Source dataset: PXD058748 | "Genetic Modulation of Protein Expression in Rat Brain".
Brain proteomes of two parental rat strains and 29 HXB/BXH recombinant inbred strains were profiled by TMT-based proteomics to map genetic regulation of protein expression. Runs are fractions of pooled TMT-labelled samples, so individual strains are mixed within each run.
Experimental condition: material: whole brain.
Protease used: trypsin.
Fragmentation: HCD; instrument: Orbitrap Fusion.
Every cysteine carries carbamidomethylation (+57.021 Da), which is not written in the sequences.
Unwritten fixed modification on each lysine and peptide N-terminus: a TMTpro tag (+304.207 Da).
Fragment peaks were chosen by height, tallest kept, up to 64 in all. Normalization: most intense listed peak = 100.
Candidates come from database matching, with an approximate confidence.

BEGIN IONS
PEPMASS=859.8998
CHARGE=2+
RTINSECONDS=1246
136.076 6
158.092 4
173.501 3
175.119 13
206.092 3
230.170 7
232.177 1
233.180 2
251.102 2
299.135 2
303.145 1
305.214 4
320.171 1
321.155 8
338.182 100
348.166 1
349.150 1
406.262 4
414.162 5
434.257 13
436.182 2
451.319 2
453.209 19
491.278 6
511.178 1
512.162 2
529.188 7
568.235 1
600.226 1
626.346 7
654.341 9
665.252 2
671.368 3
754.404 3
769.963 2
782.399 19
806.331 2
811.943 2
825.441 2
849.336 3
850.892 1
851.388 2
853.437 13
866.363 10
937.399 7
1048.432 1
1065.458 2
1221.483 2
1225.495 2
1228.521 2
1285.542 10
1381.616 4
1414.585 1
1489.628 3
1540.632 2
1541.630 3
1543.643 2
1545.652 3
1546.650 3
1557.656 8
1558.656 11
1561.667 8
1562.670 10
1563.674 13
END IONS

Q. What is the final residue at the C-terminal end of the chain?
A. R, that is, arginine.

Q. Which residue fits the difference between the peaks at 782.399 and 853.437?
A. Observed 71.038, residue mass 71.037, matched to alanine (A).

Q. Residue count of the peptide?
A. The peptide has 12 residues.

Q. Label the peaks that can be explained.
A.
338.182  y2
453.209  y3
782.399  b4
434.257  b1
175.119  y1
853.437  b5
866.363  y7
1285.542  y11
654.341  b3
321.155  y2-NH3
937.399  y8
529.188  internal PSNDD
626.346  a3
491.278  b2
136.076  immonium Y
414.162  internal PSND
305.214  intact tag
406.262  a1
158.092  y1-NH3
1381.616  b10
849.336  y7-NH3
754.404  a4
825.441  a5
1065.458  y9
851.388  precursor-NH3(2+)
1228.521  y10
665.252  y5-NH3
299.135  internal PSN
436.182  y3-NH3
568.235  y4
1048.432  y9-NH3
349.150  internal GYQ
320.171  y2-H2O
850.892  precursor-H2O(2+)

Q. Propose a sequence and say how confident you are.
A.
* EGYQAPSNDDYR, 0.99

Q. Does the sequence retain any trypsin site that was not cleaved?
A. None present.

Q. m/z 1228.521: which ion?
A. Ion: y10. m/z: 1228.521. Corresponds to the last 10 residues (YQAPSNDDYR), charge 1+.

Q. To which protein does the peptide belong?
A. Family with sequence similarity 171, member A1 (Fam171a1, A0ABK0M7I5), residues 493 to 504; number of other genes with the same peptide: 1.

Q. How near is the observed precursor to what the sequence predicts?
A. Error in ppm: -1.0 (calculated m/z 859.9007).